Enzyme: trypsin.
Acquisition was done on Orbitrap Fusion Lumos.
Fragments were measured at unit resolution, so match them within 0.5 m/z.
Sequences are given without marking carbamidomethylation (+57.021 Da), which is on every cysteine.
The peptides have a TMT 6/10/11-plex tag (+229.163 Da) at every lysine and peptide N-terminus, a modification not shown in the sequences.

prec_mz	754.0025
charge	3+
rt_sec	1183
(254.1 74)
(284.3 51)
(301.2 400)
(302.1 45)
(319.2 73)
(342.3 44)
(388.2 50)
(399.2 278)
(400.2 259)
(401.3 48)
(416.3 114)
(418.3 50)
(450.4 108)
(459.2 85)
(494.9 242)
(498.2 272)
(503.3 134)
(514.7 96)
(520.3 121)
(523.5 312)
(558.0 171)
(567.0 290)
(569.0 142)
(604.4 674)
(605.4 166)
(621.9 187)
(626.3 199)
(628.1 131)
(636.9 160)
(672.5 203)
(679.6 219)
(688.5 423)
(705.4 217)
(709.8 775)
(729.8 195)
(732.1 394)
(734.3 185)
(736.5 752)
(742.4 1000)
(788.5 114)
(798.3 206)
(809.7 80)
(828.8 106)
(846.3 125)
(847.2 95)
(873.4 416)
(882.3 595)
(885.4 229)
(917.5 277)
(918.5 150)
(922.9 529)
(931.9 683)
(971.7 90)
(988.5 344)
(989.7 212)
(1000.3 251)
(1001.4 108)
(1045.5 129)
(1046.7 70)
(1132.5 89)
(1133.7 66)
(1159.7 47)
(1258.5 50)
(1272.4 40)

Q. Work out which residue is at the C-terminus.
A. Residue: arginine (R).

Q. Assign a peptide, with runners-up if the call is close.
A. SVSTPSEAGSQDSGDGAVGS(ph)R
P(correct): 99%

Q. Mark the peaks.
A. y3-98 at 301.2, a2 at 388.2, y3 at 399.2, b2 at 416.3, b8(2+) at 494.9, y4 at 498.2, b3 at 503.3, b9(2+) at 523.5, b10-18(2+) at 558.0, b10(2+) at 567.0, b4 at 604.4, b4 13C at 605.4, b11-18(2+) at 621.9, y6 at 626.3, y13(2+) at 636.9, y14(2+) at 672.5, b12(2+) at 688.5, b13(2+) at 732.1, b6 at 788.5, y8 at 798.3, y17(2+) at 828.8, b16(2+) at 846.3, b17(2+) at 882.3, y9 at 885.4, b7 at 917.5, b7 13C at 918.5, y19(2+) at 922.9, b18(2+) at 931.9, b8 at 988.5, b8 13C at 989.7, y10 at 1000.3, y10 13C at 1001.4, b9 at 1045.5, b9 13C at 1046.7, b10 at 1132.5, b10 13C at 1133.7, y13 at 1272.4

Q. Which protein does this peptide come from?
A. Cytoplasmic dynein 1 intermediate chain 2 (DYNC1I2, Q13409), residues 92 to 112.

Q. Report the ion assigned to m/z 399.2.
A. The peak at m/z 399.2 is assigned to y3, which represents the last 3 residues (GSR), charge 1+.

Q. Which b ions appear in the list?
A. b2, b3, b4, b6, b7, b8, b9, b10, b12, b13, b16, b17 and b18.

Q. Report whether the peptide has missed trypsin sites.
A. No missed sites.